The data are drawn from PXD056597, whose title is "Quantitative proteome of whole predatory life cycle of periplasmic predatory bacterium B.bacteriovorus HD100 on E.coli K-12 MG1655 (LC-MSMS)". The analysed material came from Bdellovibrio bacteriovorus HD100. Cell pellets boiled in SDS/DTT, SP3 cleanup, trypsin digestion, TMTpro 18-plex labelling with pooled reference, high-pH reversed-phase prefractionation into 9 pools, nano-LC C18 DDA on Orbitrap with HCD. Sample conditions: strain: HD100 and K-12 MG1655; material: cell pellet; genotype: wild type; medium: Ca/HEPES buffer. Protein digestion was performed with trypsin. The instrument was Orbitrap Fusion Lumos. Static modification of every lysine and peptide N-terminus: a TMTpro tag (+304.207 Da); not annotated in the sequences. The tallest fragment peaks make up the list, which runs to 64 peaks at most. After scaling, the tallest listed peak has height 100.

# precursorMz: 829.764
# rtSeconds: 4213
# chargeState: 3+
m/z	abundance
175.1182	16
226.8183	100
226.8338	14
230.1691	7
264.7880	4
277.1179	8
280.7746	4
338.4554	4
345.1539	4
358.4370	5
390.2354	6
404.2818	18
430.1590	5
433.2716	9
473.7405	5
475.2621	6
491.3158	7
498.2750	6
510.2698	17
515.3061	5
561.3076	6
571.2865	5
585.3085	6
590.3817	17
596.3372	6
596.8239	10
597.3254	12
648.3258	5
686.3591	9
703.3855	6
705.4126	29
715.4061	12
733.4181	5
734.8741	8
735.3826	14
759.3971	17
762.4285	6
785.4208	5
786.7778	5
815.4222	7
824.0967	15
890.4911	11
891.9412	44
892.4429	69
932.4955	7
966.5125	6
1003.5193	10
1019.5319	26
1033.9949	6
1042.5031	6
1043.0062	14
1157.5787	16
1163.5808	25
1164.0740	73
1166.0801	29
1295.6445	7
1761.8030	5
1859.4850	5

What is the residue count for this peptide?
Peptide length = 20 residues.

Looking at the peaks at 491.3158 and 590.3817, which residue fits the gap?
Here the gap is 99.0659, a match for valine (V) with its residue mass of 99.0684.

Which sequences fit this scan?
- VSVDGQEFEATAFVTSPSRR (confidence 99%)

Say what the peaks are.
175.1182  y1
404.2818  b1
430.1590  int DGQE
475.2621  y8^2
491.3158  b2
498.2750  y4-NH3
515.3061  y4
561.3076  y10^2
585.3085  y5-NH3
590.3817  b3
596.8239  y11^2
597.3254  y11^2 iso1
686.3591  y6-NH3
703.3855  y6
705.4126  b4
734.8741  y13^2
735.3826  y13^2 iso1
762.4285  b5
785.4208  y7-NH3
824.0967  prec-NH3^3
890.4911  b6
891.9412  y16^2
892.4429  y16^2 iso1
932.4955  y8-NH3
1003.5193  y9-NH3
1019.5319  b7
1033.9949  y19-NH3^2
1042.5031  y19^2
1043.0062  y19^2 iso1
1295.6445  b9

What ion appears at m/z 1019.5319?
Ion b7 is the peak at m/z 1019.5319: the first 7 residues (VSVDGQE), charge 1+.